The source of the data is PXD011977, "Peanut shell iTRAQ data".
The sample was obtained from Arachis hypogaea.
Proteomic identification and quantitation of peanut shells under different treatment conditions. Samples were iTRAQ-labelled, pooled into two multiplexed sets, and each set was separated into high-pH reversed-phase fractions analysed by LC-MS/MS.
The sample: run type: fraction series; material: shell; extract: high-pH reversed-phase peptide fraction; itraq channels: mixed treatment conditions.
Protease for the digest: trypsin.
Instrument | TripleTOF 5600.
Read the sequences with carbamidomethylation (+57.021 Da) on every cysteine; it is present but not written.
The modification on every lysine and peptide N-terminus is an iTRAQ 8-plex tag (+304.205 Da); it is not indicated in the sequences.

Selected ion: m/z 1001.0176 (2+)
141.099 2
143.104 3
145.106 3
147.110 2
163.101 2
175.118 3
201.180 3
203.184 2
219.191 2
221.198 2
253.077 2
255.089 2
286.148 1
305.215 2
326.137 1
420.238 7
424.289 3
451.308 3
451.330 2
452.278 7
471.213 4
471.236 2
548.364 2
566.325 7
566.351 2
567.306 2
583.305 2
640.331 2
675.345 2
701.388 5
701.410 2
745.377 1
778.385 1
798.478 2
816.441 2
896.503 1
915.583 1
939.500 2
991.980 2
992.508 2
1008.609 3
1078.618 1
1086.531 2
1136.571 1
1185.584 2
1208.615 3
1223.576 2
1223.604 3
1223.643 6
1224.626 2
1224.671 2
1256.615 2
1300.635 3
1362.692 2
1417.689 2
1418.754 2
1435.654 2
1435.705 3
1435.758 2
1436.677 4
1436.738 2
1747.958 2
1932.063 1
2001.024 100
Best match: FNPDSPFFASGNLQR
P(correct): 0.90
Not ruled out: none
Precursor mass error: +7.4 ppm
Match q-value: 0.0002
Species: Arachis hypogaea
Measured neutral mass: 2000.021 Da
Residues whose order the peaks leave open: P3-D4, P6-F8, A9-Q14
Fragment annotation: 175.12 -> y1, 286.15 -> y2-NH3, 424.29 -> a1, 452.28 -> b1, 566.33 -> b2, 745.38 -> y7, 778.39 -> b4, 991.98 -> prec-H2O++, 992.51 -> prec-NH3++, 1136.57 -> y10, 1223.60 -> y11, 1256.62 -> b8, 1417.69 -> y13-H2O, 1435.71 -> y13